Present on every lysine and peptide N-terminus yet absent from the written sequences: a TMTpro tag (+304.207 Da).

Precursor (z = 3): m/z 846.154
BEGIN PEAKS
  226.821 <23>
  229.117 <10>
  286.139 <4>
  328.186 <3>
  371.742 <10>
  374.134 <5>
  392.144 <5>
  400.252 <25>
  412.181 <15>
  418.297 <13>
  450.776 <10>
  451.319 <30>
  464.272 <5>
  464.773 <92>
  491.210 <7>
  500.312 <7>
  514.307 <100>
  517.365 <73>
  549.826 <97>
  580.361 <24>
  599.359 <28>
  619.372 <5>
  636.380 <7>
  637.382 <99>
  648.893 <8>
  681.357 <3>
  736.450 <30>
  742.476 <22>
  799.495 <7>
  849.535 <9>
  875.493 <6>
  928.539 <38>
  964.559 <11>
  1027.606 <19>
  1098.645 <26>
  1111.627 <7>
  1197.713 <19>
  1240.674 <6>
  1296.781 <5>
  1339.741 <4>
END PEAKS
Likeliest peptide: IVPQGEVAVVEFDLVGEK, probability 0.99
Modifications: only the fixed ones | Molecular formula: C104[13C]14H192N22[15N]4O34 | Theoretical neutral mass: 2535.4445 Da | Explained intensity: 54% | Cleavages seen: 16 of 17 | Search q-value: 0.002 | From protein: enoyl-CoA hydratase (Bd1836, Q6MM12) | Observed mass: 2535.440 Da
Fragment assignments:
  229.117 internal EV
  286.139 internal GEV
  328.186 internal VVE
  374.134 internal EFD-H2O
  392.144 internal EFD
  412.181 internal PQGE
  418.297 b1
  451.319 y1
  491.210 internal VEFD
  517.365 b2
  580.361 y2
  619.372 y3-H2O
  637.382 y3
  736.450 y4
  742.476 b4
  799.495 b5
  849.535 y5
  928.539 b6
  964.559 y6
  1027.606 b7
  1098.645 b8
  1111.627 y7
  1197.713 b9
  1240.674 y8
  1296.781 b10
  1339.741 y9

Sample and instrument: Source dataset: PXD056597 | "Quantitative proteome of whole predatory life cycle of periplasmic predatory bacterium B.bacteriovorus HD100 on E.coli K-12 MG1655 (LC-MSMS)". Origin (species): Bdellovibrio bacteriovorus HD100. Sample conditions: strain: HD100 and K-12 MG1655; material: cell pellet; genotype: wild type; medium: Ca/HEPES buffer. enzyme=trypsin. Acquisition was done on Orbitrap Fusion Lumos.